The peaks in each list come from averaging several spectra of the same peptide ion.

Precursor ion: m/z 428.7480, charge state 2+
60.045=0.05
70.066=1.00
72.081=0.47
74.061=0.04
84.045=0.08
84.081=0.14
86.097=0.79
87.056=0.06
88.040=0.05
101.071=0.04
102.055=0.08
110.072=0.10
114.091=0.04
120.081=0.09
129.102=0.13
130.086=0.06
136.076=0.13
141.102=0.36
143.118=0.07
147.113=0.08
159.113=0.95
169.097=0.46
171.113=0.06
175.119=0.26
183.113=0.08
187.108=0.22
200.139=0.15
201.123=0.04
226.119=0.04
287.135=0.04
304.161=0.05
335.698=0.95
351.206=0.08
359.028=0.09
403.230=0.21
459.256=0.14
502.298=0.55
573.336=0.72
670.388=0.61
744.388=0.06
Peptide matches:
1. SVPAVVER 0.99
Calculated mass: 855.4814 Da
Bond coverage: 6 of 7
Protein: Isocitrate lyase (aceA, P0A9G6)
Protein positions: 116-123
Protein's organism: Escherichia coli
Order not fixed by the main ion series: S1-V2
Matched peaks: 70.066: P immonium, 159.113: a(2)+, 335.698: y(6)++, 573.336: y(5)+, 670.388: y(6)+, 502.298: y(4)+, 72.081: V immonium, 169.097: b(2)-H2O+, 175.119: y(1)+, 187.108: b(2)+, 403.230: y(3)+, 84.045: E-H2O immonium, 102.055: E immonium, 143.118: int(AV-CO), 171.113: int(AV), 304.161: y(2)+, 60.045: a(1)+, 287.135: y(2)-NH3+

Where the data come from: Species of origin: Escherichia coli. Frag. method: HCD.